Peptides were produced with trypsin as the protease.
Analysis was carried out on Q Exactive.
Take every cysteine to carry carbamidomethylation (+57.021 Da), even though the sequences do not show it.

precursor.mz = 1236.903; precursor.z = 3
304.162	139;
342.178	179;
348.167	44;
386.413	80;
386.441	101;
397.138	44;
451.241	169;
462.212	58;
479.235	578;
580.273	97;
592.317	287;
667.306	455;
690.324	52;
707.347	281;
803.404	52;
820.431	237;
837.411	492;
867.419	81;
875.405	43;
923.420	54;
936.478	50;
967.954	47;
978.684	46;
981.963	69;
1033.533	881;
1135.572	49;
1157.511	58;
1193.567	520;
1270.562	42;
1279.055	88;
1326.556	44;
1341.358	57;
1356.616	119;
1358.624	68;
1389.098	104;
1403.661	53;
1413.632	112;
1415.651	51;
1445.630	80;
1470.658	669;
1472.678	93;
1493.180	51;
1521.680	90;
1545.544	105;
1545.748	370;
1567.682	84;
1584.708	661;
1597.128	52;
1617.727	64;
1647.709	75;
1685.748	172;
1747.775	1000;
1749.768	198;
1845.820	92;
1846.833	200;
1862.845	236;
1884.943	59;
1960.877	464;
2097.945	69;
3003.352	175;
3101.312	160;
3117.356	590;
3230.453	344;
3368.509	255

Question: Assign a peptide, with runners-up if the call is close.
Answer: NNIHIDLLSDQTSCHNVYNGGYCPVGISFEER
How sure: 99%

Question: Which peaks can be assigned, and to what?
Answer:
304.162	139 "y2";
342.178	179 "b3";
348.167	44 "none";
386.413	80 "none";
386.441	101 "none";
397.138	44 "none";
451.241	169 "a4";
462.212	58 "b4-NH3";
479.235	578 "b4";
580.273	97 "y4";
592.317	287 "b5";
667.306	455 "y5";
690.324	52 "b6-NH3";
707.347	281 "b6";
803.404	52 "b7-NH3";
820.431	237 "b7";
837.411	492 "y7";
867.419	81 "none";
875.405	43 "none";
923.420	54 "b16-NH3²⁺";
936.478	50 "y8";
967.954	47 "none";
978.684	46 "none";
981.963	69 "none";
1033.533	881 "y9";
1135.572	49 "b10";
1157.511	58 "none";
1193.567	520 "y10";
1270.562	42 "none";
1279.055	88 "y22-NH3²⁺";
1326.556	44 "none";
1341.358	57 "none";
1356.616	119 "y11";
1358.624	68 "none";
1389.098	104 "none";
1403.661	53 "none";
1413.632	112 "y12";
1415.651	51 "none";
1445.630	80 "none";
1470.658	669 "y13";
1472.678	93 "none";
1493.180	51 "y26-NH3²⁺";
1521.680	90 "b27²⁺";
1545.544	105 "none";
1545.748	370 "none";
1567.682	84 "y14-NH3";
1584.708	661 "y14";
1597.128	52 "none";
1617.727	64 "none";
1647.709	75 "none";
1685.748	172 "none";
1747.775	1000 "y15";
1749.768	198 "none";
1845.820	92 "b16-NH3";
1846.833	200 "y16";
1862.845	236 "b16";
1884.943	59 "none";
1960.877	464 "y17";
2097.945	69 "y18";
3003.352	175 "none";
3101.312	160 "none";
3117.356	590 "y27";
3230.453	344 "y28";
3368.509	255 "none"

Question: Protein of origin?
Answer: Urocanate hydratase (hutU, A0A0B7GRK8, Treponema phagedenis), residues 333 to 364.